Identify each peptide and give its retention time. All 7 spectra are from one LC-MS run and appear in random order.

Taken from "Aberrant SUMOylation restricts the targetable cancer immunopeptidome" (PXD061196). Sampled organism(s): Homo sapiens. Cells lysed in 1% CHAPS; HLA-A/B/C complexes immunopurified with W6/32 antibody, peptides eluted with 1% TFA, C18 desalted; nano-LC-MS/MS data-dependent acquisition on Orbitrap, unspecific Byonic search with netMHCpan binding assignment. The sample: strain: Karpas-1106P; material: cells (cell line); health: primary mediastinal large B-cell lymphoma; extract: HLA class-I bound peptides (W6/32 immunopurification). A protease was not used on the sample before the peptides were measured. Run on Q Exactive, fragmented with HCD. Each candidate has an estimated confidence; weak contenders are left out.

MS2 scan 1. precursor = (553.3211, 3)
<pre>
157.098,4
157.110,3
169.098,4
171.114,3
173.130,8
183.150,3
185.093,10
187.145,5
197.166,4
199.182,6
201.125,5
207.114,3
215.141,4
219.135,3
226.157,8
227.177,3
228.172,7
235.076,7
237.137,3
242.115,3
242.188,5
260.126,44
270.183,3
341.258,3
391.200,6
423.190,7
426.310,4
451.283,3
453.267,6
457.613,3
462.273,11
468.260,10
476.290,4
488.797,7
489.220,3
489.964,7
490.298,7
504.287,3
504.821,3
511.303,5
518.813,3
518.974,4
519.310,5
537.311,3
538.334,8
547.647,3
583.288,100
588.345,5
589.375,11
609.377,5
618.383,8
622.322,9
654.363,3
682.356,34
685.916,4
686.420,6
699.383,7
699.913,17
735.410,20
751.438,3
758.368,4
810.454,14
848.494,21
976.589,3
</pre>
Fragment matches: y3 +PSG (260.126) | y4 +Y (423.190) | y6 +KA (622.322) | y7 +I (735.410) | y8 +I (848.494) | y9 +K (976.589) | y9++ (488.797) | y10++ +V (538.334) | b4 (468.260) | b5 +D (583.288) | b6 +V (682.356) | b7 +K (810.454) | b8++ +I (462.273) | b9++ +I (518.813) | b11++ +KA (618.383) | b12++ +Y (699.913) | y3-H2O (242.115) | b2-NH3 (237.137) | b8-H2O++ (453.267) | b11-H2O++ (609.377) | a6 (654.363) | parent-NH3+++ (547.647) | int. PS-CO (157.098) | int. PS (185.093) | int. II-CO (199.182) | int. II (227.177) | int. VK (228.172) | int. KI (242.188) | int. VKI (341.258) | int. IIKA (426.310) | int. IKAY (476.290)
Peptide: RPVDDVKIIKAYPSG [strong]
Elution time: 30.6 minutes

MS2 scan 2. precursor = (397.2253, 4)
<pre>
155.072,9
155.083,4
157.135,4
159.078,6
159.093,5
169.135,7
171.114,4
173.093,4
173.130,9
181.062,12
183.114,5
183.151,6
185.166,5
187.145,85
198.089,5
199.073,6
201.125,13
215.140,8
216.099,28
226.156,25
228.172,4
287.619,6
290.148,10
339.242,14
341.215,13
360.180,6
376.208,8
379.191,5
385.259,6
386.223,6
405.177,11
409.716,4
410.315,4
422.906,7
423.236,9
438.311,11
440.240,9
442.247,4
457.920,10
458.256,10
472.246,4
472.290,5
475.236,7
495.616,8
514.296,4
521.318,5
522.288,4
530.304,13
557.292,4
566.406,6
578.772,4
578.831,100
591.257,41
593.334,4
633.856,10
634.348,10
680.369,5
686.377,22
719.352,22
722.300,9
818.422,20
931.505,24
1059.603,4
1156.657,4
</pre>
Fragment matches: y2 +RD (290.148) | y3 +D (405.177) | y4 +W (591.257) | y5 +K (719.352) | y5++ (360.180) | y6 +V (818.422) | y6++ (409.716) | y7 +I (931.505) | y8 +K (1059.603) | y8++ (530.304) | y9 +P (1156.657) | y9++ (578.831) | y9+++ (386.223) | y11++ +SQ (686.377) | y11+++ (457.920) | y12+++ +L (495.616) | b2 +TL (215.140) | y4-NH3++ (287.619) | y10-H2O++ (633.856) | y10-NH3++ (634.348) | a2 (187.145) | int. LS-CO (173.130) | int. LS-H2O (183.114) | int. SQ-H2O (198.089) | int. LS (201.125) | int. SQ (216.099) | int. PK (226.156) | int. VK (228.172) | int. PKI (339.242) | int. PKIV (438.311) | int. PKIVK (566.406) | W immonium (159.093) | y11+++ 13C (458.256)
Peptide: TLSQPKIVKWDRD [very strong]
Elution time: 29.7 minutes

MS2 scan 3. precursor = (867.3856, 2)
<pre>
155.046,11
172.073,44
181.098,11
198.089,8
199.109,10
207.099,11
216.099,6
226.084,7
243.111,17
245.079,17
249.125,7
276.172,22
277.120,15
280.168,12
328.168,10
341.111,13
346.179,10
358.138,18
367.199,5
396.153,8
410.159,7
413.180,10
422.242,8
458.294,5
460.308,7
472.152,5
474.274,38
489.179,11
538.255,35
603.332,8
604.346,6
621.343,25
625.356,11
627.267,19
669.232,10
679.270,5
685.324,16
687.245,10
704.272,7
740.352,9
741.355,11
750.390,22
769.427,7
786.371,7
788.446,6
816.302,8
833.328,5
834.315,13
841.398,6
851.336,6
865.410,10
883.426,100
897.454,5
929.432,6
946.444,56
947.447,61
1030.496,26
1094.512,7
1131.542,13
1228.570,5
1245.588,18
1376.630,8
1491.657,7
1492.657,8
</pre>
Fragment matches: y3 +FED (410.159) | y4 +K (538.255) | y5 +F (685.324) | y6 +T (786.371) | y7 +P (883.426) | y8 +F (1030.496) | y9 +T (1131.542) | y10 +N (1245.588) | y11 +M (1376.630) | y12 +D (1491.657) | b2 +GN (172.073) | b3 +A (243.111) | b4 +D (358.138) | b5 +M (489.179) | b7 +NT (704.272) | b8 +F (851.336) | y2-H2O (245.079) | y7-H2O (865.410) | y10-NH3 (1228.570) | b2-NH3 (155.046) | b3-NH3 (226.084) | b4-NH3 (341.111) | b5-NH3 (472.152) | b7-NH3 (687.245) | b8-H2O (833.328) | b8-NH3 (834.315) | int. PT-H2O (181.098) | int. NT-H2O (198.089) | int. PT (199.109) | int. NT (216.099) | int. TF (249.125) | int. FK (276.172) | int. FE (277.120) | int. TFP-H2O (328.168) | int. TFP (346.179) | int. PTFK (474.274) | int. PTFKF (621.343) | int. PTFKFE (750.390) | y12 13C (1492.657)
Peptide: GNADMNTFPTFKFED [very strong]
Elution time: 48.2 minutes

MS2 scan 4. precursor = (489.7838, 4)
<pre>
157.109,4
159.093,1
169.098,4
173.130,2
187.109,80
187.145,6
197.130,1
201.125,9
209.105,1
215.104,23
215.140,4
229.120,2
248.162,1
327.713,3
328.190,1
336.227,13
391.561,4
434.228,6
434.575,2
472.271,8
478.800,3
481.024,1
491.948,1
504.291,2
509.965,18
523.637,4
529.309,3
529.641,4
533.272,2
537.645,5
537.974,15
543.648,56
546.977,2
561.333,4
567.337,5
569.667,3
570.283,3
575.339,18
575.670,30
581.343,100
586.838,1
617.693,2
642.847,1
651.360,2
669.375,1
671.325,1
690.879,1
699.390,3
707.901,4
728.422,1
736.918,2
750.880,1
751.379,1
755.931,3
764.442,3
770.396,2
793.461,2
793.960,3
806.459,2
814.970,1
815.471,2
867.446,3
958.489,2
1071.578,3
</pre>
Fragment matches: y5++ (336.227) | y7++ +RE (478.800) | y9++ +SE (586.838) | y9+++ (391.561) | y10++ +E (651.360) | y10+++ (434.575) | y11++ +L (707.901) | y11+++ (472.271) | y12++ +L (764.442) | y12+++ (509.965) | y13++ +T (814.970) | y13+++ (543.648) | y14+++ +L (581.343) | b2 +DV (215.104) | b3 +L (328.190) | y1-H2O (157.109) | y5-NH3++ (327.713) | y10-NH3++ (642.847) | y11-NH3++ (699.390) | y12-NH3++ (755.931) | y13-NH3++ (806.459) | a2 (187.109) | int. LT-CO (187.145) | int. LT-H2O (197.130) | int. LT (215.140) | y13++ 13C (815.471)
Peptide: DVLTLLESEREARRLR [very strong]
Elution time: 43.8 minutes

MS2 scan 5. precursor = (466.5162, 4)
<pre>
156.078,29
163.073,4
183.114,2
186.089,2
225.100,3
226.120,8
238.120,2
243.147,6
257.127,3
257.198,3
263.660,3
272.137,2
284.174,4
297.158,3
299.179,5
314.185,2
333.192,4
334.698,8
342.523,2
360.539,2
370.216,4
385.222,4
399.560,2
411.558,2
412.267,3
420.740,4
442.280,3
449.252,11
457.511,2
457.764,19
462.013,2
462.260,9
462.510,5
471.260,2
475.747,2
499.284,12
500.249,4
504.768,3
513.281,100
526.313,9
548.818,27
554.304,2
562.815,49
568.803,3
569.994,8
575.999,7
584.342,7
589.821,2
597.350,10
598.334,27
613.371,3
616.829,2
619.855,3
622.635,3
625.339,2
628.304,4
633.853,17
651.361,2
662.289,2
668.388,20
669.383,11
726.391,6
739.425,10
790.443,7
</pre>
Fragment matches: y1 +H (156.078) | y2 +K (284.174) | y3 +K (412.267) | y4 +N (526.313) | y4++ (263.660) | y5 +A (597.350) | y5++ (299.179) | y6 +A (668.388) | y6++ (334.698) | y7 +A (739.425) | y7++ (370.216) | b2 +RD (272.137) | b3 +L (385.222) | b4 +D (500.249) | b7++ +RIA (420.740) | b8++ +G (449.252) | b9++ +Q (513.281) | b9+++ (342.523) | b10++ +V (562.815) | b11++ +A (598.334) | b12++ +A (633.853) | b14++ +AN (726.391) | b15++ +K (790.443) | b16+++ +K (569.994) | y6-NH3 (651.361) | b9-NH3++ (504.768) | b10-NH3++ (554.304) | b11-NH3++ (589.821) | b12-NH3++ (625.339) | parent-H2O++++ (462.013) | parent-NH3++++ (462.260) | int. GQ (186.089) | int. NK (243.147) | int. AGQ (257.127) | int. KK (257.198) | int. ANK (314.185) | int. ANKK (442.280) | parent-NH3++++ 13C (462.510)
Peptide: RDLDRIAGQVAAANKKH [very strong]
Elution time: 24.3 minutes

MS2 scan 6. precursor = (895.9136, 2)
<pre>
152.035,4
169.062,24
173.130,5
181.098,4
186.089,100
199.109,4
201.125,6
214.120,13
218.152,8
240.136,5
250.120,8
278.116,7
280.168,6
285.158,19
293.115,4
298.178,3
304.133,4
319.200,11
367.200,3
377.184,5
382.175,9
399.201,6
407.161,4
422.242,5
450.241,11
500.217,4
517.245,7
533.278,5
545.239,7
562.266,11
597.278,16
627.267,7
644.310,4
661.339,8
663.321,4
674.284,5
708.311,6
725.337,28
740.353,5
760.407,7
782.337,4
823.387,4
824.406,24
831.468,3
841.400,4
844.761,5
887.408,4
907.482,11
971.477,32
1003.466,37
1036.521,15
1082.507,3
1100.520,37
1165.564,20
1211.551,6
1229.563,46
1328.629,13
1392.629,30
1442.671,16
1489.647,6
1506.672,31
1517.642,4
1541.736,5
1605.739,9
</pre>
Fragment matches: y2 +AK (218.152) | y3 +T (319.200) | y4 +M (450.241) | y5 +M(ox) (597.278) | y6 +Q (725.337) | y7 +V (824.406) | y8 +F (971.477) | y9 +E (1100.520) | y10 +E (1229.563) | y11 +Y (1392.629) | y12 +N (1506.672) | y13 +V (1605.739) | b2 +GQ (186.089) | b3 +V (285.158) | b4 +N (399.201) | b5 +Y (562.266) | y2-NH3 (201.125) | y5-CH4SO (533.278) | y6-CH4SO (661.339) | y6-NH3 (708.311) | y7-CH4SO (760.407) | y8-CH4SO (907.482) | y9-CH4SO (1036.521) | y9-H2O (1082.507) | y10-CH4SO (1165.564) | y10-H2O (1211.551) | y11-CH4SO (1328.629) | y12-CH4SO (1442.671) | y12-NH3 (1489.647) | y13-CH4SO (1541.736) | b2-NH3 (169.062) | b4-NH3 (382.175) | b5-NH3 (545.239) | b6-NH3 (674.284) | parent-NH3++ (887.408) | int. VN (214.120) | int. NY-CO (250.120) | int. NY (278.116) | int. YE (293.115) | int. MTA (304.133) | int. VNY (377.184) | int. NYE (407.161)
Peptide: GQVNYEEFVQM(ox)MTAK [strong]
Elution time: 48.8 minutes

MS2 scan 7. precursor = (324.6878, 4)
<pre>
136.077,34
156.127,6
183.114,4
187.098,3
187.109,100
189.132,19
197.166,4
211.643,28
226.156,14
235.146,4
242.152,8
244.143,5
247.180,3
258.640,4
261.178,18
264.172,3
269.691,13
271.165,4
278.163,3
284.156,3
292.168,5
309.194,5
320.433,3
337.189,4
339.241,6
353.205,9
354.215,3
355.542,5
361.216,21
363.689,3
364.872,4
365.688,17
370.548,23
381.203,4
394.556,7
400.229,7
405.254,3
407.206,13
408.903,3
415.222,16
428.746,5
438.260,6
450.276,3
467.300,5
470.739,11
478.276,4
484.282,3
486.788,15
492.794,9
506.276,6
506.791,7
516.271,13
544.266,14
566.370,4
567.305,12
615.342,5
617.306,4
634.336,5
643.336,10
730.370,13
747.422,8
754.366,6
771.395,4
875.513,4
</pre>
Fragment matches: y2 +PA (187.109) | y5 +SRH (567.305) | y5++ (284.156) | y6 +Y (730.370) | y6++ (365.688) | y7++ +V (415.222) | y10+++ +KIQ (400.229) | b2 +PK (226.156) | b3 +I (339.241) | b4 +Q (467.300) | b5 +V (566.370) | b8++ +YSR (486.788) | b9+++ +H (370.548) | y8-NH3++ (470.739) | b4-NH3 (450.276) | b8-NH3++ (478.276) | parent-NH3++++ (320.433) | int. IQ (242.152) | int. SR (244.143) | int. SRH (381.203) | int. YSR (407.206) | int. VYSR (506.276) | int. YSRH (544.266) | Y immonium (136.077)
Peptide: PKIQVYSRHPA [very strong]
Elution time: 16.9 minutes